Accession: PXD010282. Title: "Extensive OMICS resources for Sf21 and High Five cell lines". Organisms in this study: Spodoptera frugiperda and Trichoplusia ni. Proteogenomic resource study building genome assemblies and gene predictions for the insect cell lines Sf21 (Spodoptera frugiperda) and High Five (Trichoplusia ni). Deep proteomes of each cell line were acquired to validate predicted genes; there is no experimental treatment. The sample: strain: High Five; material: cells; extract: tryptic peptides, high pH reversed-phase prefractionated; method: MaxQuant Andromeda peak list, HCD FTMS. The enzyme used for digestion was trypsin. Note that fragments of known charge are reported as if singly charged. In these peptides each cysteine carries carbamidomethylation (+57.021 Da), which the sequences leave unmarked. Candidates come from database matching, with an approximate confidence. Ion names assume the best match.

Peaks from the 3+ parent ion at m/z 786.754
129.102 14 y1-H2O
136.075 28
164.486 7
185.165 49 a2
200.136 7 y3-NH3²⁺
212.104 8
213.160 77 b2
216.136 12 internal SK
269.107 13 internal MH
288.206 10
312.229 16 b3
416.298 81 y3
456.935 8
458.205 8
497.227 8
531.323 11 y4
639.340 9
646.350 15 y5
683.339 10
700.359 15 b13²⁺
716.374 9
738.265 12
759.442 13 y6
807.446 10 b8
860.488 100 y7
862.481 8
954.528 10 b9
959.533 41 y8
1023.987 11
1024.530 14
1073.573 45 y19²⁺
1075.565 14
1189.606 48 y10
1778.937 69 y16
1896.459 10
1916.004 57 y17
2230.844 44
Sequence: VLVMHGGLFSKDDVTLDDIRK (secure)
Molecular formula: C104H172N28O32S; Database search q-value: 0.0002; Neutral mass: 2357.240 Da; Order not shown by the fragments: V1-L2, G6-L8, S10-K11, I19-K21